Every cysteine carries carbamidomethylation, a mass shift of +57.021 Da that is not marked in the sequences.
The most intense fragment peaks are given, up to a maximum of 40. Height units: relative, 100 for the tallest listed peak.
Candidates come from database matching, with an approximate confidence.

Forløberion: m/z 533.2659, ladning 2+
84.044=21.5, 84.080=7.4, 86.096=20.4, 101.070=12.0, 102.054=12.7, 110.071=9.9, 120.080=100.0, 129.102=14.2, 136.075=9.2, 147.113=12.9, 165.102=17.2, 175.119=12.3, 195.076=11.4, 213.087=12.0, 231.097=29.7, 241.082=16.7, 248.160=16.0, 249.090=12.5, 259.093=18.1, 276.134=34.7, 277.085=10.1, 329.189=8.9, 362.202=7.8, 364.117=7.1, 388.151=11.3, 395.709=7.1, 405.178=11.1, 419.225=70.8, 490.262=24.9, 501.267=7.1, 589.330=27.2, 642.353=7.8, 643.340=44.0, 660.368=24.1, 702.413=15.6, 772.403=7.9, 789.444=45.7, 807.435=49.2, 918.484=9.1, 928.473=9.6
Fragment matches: 147.113 [y1 +K], 248.160 [y2 +T], 362.202 [y3 +N], 419.225 [y4 +G], 660.368 [y6 +QL], 807.435 [y7 +F], 259.093 [b2 +EE], 129.102 [y1-H2O], 642.353 [y6-H2O], 643.340 [y6-NH3], 395.709 [y7-NH3++], 241.082 [b2-H2O], 388.151 [b3-H2O], 102.054 [a1], 231.097 [a2], 276.134 [int FQ], 405.178 [int EFQ], 84.044 [immonium E-H2O], 84.080 [immonium K-NH3], 86.096 [immonium L/I], 101.070 [immonium Q], 120.080 [immonium F]
Proposed peptides:
1. EEFQLGNTK (confident, 99%)
Formula: C46H72N12O17
Monoisotopic mass: 1064.5138 Da
Error: +3.2 ppm
Explained intensity: 68%
Backbone bonds with an ion: 6 of 8
Precursor neutral mass: 1064.517 Da

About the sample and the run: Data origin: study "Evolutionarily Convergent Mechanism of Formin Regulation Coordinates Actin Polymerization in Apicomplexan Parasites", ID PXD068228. The analysed material came from Toxoplasma gondii ME49. Proteins were digested with trypsin. Instrument used: Orbitrap Eclipse.